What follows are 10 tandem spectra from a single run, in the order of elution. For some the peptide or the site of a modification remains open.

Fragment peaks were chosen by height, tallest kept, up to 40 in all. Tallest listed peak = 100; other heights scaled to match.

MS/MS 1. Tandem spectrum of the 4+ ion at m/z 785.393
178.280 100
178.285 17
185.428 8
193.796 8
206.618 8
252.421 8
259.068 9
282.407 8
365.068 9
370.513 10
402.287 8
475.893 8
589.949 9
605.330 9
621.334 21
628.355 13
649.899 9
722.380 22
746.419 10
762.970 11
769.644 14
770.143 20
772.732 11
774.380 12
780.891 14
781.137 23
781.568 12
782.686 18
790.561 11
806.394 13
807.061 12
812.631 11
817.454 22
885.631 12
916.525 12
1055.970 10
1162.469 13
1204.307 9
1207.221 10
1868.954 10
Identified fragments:
621.334 b(6)
628.355 y(11)^2
722.380 b(7)
746.419 y(6)
780.891 precursor-H2O^4
781.137 precursor-NH3^4
806.394 y(21)^3
817.454 y(7)
916.525 y(8)
Top hit: HAGELLTPPGKDEM(ox)DEFPELVAHTFTIK - 60%

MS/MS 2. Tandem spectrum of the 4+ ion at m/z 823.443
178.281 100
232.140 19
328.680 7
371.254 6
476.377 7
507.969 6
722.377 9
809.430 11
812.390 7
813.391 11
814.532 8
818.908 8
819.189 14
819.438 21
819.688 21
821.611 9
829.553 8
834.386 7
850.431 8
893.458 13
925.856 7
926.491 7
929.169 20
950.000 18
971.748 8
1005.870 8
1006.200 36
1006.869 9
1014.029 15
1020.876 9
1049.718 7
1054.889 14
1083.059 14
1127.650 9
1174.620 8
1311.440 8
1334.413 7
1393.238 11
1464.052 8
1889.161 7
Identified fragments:
232.140 y(2)
819.189 precursor-NH3^4
819.438 precursor-NH3^4 13C
819.688 precursor-NH3^4 13C2
893.458 y(17)^2
926.491 b(8)-NH3
929.169 y(26)^3
950.000 y(18)^2
1005.870 y(28)^3
1014.029 y(19)^2
1054.889 y(29)^3
1127.650 b(10)
1174.620 y(22)^2
Top hit: KFTEPVIQALHQLGVEAELSGRNDIVVDGR - 90%
Molecular formula: C144H236N42O46
Species: Bacillus subtilis

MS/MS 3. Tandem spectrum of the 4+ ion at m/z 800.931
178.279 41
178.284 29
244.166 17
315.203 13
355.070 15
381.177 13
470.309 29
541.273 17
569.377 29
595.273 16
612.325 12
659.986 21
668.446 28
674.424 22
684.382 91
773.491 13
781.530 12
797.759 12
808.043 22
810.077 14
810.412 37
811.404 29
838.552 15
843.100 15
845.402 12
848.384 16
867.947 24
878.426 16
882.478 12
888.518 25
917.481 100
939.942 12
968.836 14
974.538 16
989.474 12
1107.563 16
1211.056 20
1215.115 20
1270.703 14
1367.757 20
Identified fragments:
244.166 y(2)
315.203 y(3)
381.177 internal PPAD
541.273 b(14)^3
595.273 internal PPADVD
674.424 y(6)
684.382 y(13)^2
773.491 y(7)
810.077 b(22)^3
810.412 b(22)^3 13C
811.404 b(14)^2
843.100 b(23)^3
867.947 b(15)^2
888.518 y(8)
917.481 b(16)^2
1107.563 b(20)^2
1270.703 y(12)
1367.757 y(13)
Top hit: SLVFAHGFNVHFHQIVPPADVDVFLVAPK - 90%
Molecular formula: C154H226N38O37
Species: Bacillus subtilis

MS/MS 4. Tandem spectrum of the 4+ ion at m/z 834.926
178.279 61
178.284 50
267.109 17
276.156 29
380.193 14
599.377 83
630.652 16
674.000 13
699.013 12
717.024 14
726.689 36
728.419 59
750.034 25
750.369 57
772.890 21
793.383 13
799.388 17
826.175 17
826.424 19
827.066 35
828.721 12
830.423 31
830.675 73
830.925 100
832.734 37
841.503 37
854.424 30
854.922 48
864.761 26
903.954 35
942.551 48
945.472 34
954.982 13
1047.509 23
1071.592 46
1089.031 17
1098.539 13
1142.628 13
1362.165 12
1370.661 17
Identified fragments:
267.109 b(2)
276.156 y(2)
380.193 b(3)
599.377 y(5)
728.419 y(6)
772.890 b(14)^2
830.423 precursor-H2O^4
830.675 precursor-NH3^4
830.925 precursor-NH3^4 13C
832.734 b(23)^3
841.503 y(7)
854.424 b(15)^2
854.922 b(15)^2 13C
903.954 b(16)^2
942.551 y(8)
945.472 b(17)-H2O^2
1047.509 b(19)^2
1071.592 y(9)
1089.031 b(20)-H2O^2
1142.628 y(10)
Top hit: EHLSAINSEIHIEAYVTEGTAETLEPLIEK - 90%
Molecular formula: C147H234N36O52
Species: Bacillus subtilis

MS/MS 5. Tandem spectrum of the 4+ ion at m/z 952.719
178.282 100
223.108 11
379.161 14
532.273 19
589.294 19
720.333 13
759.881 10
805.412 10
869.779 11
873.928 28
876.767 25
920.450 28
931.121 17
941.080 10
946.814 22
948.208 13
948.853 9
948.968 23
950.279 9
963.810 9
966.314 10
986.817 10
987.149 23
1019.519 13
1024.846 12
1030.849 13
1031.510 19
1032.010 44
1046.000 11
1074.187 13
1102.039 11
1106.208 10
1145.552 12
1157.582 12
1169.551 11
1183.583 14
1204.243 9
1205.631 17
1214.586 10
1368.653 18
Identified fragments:
223.108 a(2)
379.161 b(3)
532.273 y(6)
589.294 y(7)
720.333 y(8)
759.881 b(13)^2
873.928 y(17)^2
920.450 y(10)
948.208 precursor-H2O^4
1019.519 y(11)
1031.510 b(18)^2
1032.010 b(18)^2 13C
1102.039 y(21)^2
1106.208 y(31)^3
1145.552 y(22)^2
1169.551 b(10)
1368.653 y(14)
Top hit: SYQIGKETFDVLHSIDLDIHQGEYVSIMGPSGSGK - 90%
Molecular formula: C168H259N43O56S
Species: Bacillus subtilis

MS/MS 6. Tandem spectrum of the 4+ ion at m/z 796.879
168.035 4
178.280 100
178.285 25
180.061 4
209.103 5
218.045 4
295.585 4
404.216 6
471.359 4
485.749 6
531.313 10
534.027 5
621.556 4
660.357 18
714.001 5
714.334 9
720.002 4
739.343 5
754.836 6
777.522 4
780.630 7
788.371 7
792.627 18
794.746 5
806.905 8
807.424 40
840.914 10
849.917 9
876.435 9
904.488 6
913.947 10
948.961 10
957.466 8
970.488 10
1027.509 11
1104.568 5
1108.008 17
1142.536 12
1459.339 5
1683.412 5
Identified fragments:
209.103 b(2)
404.216 y(7)^2
485.749 y(8)^2
531.313 y(5)
660.357 y(6)
720.002 b(19)^3
792.627 precursor-NH3^4
807.424 y(7)
840.914 b(14)-H2O^2
849.917 b(14)^2
876.435 b(15)-H2O^2
913.947 b(16)^2
957.466 b(17)^2
970.488 y(8)
1027.509 y(9)
1108.008 b(20)^2
1142.536 y(10)
Top hit: AHLFQLMDEHLYLSAGSEDGYFELDGVK - 90%
Molecular formula: C144H210N34O46S
Species: Bacillus subtilis

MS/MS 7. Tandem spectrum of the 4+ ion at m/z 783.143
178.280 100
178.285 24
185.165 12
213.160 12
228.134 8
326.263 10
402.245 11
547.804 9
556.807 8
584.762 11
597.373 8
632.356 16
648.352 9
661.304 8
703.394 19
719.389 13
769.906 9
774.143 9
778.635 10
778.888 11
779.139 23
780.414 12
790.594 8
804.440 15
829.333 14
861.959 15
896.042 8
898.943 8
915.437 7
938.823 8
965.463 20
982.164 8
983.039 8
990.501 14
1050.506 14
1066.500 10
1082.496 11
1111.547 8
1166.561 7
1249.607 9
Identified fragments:
402.245 y(3)
547.804 b(10)-H2O^2
556.807 b(10)^2
597.373 b(5)
632.356 y(5)
703.394 y(6)
778.635 precursor-H2O^4
778.888 precursor-NH3^4
779.139 precursor-NH3^4 13C
804.440 y(7)
1066.500 y(9)
1249.607 b(22)^2
Top hit: RLVEVQQTSAM(ox)LTTFNEVDM(ox)TAVMNLR - 85%
Molecular formula: C131H221N37O45S3
Species: Bacillus subtilis

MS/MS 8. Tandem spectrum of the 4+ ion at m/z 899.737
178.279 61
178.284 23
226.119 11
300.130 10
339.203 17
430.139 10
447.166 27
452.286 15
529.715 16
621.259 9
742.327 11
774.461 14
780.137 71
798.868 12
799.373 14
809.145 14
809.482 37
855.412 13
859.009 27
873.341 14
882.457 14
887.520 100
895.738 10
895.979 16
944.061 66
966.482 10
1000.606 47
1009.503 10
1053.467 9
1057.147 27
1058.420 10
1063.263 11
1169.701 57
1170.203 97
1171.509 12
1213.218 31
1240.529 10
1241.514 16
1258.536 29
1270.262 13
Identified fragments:
226.119 internal PQ
300.130 b(3)
339.203 internal PQI
430.139 b(4)-NH3
447.166 b(4)
452.286 y(13)^3
780.137 y(22)^3
809.145 y(23)^3
809.482 y(23)^3 13C
859.009 y(16)^2
873.341 b(8)
887.520 y(17)^2
944.061 y(18)^2
1000.606 y(19)^2
1057.147 y(20)^2
1058.420 b(10)
1169.701 y(22)^2
1170.203 y(22)^2 13C
1171.509 b(11)
1213.218 y(23)^2
1240.529 b(12)-H2O
1241.514 b(12)-NH3
1258.536 b(12)
Top hit: GNQM(ox)PDDVNALSPQIIIGAQYIQTAGVALGLKKR - 45%; alternatively GNQM(ox)PDDVNALSPQIIIGAQYIQTAGVALGIKKR - 45%
These differ only by I and L, which have the same mass.

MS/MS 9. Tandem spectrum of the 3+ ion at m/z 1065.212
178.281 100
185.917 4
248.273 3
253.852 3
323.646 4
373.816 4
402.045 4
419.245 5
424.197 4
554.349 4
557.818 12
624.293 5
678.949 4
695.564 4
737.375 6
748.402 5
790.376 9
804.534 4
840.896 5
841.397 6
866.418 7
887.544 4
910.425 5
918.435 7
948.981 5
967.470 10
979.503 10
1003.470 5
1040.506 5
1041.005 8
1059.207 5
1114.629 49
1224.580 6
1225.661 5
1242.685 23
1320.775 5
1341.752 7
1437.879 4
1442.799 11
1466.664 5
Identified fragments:
419.245 y(3)
557.818 y(10)^2
624.293 b(5)
737.375 b(6)
748.402 y(6)
790.376 b(13)^2
840.896 b(14)^2
841.397 b(14)^2 13C
866.418 b(7)
918.435 b(16)-NH3^2
967.470 b(17)-H2O^2
979.503 b(8)
1040.506 b(18)^2
1041.005 b(18)^2 13C
1059.207 precursor-H2O^3
1114.629 y(10)
1225.661 y(11)-NH3
1242.685 y(11)
1341.752 y(12)
1442.799 y(13)
1466.664 b(12)
Top hit: HMNQILEIDEENLTATVQPGVITLDMIR - 90%
Molecular formula: C137H229N37O46S2
Species: Bacillus subtilis

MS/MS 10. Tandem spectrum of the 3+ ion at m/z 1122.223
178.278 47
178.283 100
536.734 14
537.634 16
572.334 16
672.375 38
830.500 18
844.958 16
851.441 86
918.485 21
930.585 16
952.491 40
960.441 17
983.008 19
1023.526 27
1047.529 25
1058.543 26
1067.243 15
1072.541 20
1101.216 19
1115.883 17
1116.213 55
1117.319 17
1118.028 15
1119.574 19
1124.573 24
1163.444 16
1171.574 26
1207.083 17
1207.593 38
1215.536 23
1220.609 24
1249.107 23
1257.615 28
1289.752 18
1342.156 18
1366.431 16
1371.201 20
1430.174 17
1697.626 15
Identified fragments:
572.334 b(10)^2
672.375 b(12)^2
830.500 b(7)
844.958 b(15)-H2O^2
851.441 y(7)
918.485 b(16)^2
952.491 y(8)
983.008 b(17)^2
1023.526 y(9)
1047.529 b(18)^2
1116.213 precursor-H2O^3
1124.573 y(10)
1171.574 b(20)^2
1207.083 b(21)^2
1207.593 b(21)^2 13C
1249.107 b(22)-NH3^2
1257.615 b(22)^2
Top hit: RNIPVHILAEAEYSIEEEM(ox)TATPADFFVR - 90%
Molecular formula: C150H230N38O48S
Species: Bacillus subtilis

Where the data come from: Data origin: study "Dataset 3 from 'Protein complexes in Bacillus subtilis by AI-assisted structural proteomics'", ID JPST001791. Source species: Bacillus subtilis subsp. subtilis str. 168. Cells crosslinked in suspension with DSSO, lysed; soluble proteome fractionated by protein SEC into pools; tryptic digestion; crosslinked peptides enriched by SCX and separated by peptide SEC; Orbitrap Fusion Lumos or Q Exactive HF LC-MS/MS. Recorded for this sample: strain: 168; material: cells, soluble proteome; treatment: in-cell crosslinking with DSSO; extract: crosslinked peptides enriched by cation exchange and size exclusion chromatography. Proteins were subjected to digestion with trypsin. Instrument for these spectra: Orbitrap Fusion Lumos.